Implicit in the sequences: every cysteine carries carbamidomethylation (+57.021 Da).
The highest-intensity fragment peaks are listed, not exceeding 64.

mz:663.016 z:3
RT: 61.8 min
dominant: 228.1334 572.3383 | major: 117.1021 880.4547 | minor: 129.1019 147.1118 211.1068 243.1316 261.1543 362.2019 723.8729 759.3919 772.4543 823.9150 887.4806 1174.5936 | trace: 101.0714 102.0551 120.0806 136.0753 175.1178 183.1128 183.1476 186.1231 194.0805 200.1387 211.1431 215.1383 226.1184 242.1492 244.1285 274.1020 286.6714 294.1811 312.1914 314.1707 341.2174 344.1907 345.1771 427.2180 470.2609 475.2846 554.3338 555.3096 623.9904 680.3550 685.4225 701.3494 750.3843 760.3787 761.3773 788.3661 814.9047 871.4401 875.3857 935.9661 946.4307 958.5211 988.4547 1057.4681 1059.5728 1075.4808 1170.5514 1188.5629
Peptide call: VQLEASGKDTADSLPLTNK
Posterior probability: 0.99
Modified residues: none
Share of listed intensity explained: 81%
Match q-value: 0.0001
Source protein: anthranilate synthase (AXG93_3337s1100, A0A176W3N5)
Residues: 90-108
Species: Marchantia polymorpha
Residues whose order the peaks leave open: V1-Q2, G7-K8
Identified fragments: 101.0714 (imm Q) | 102.0551 (imm E) | 129.1019 (y(1)-H2O) | 147.1118 (y(1)) | 183.1476 (internal-LP-CO) | 186.1231 (internal-GK) | 200.1387 (a(2)) | 211.1068 (b(2)-NH3) | 211.1431 (internal-LP) | 215.1383 (internal-LT) | 228.1334 (b(2)) | 242.1492 (internal-QL) | 243.1316 (internal-LE) | 244.1285 (y(2)-NH3) | 261.1543 (y(2)) | 274.1020 (internal-ADS) | 286.6714 (y(5)++) | 294.1811 (internal-PLT-H2O) | 312.1914 (internal-PLT) | 314.1707 (internal-LEA) | 341.2174 (b(3)) | 344.1907 (y(3)-H2O) | 345.1771 (y(3)-NH3) | 362.2019 (y(3)) | 470.2609 (b(4)) | 475.2846 (y(4)) | 554.3338 (y(5)-H2O) | 555.3096 (y(5)-NH3) | 572.3383 (y(5)) | 680.3550 (y(13)++) | 685.4225 (y(6)) | 723.8729 (y(14)++) | 750.3843 (y(15)-H2O++) | 759.3919 (y(15)++) | 772.4543 (y(7)) | 814.9047 (y(16)-H2O++) | 823.9150 (y(16)++) | 880.4547 (y(17)++) | 887.4806 (y(8)) | 935.9661 (y(18)-NH3++) | 958.5211 (y(9)) | 1059.5728 (y(10)) | 1174.5936 (y(11))

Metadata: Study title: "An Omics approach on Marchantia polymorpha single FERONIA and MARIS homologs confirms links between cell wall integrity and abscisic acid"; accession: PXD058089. The material is from Marchantia polymorpha. Experimental condition: run type: fraction series; material: thallus with rhizoids; pooled conditions: Tak-1, Tak-2, Mpfer-1, Mpmri-1; extract: strong cation exchange fractionation; fraction: SCX fraction 6. enzyme=trypsin. Fragmentation by HCD; spectra measured on Q Exactive Plus.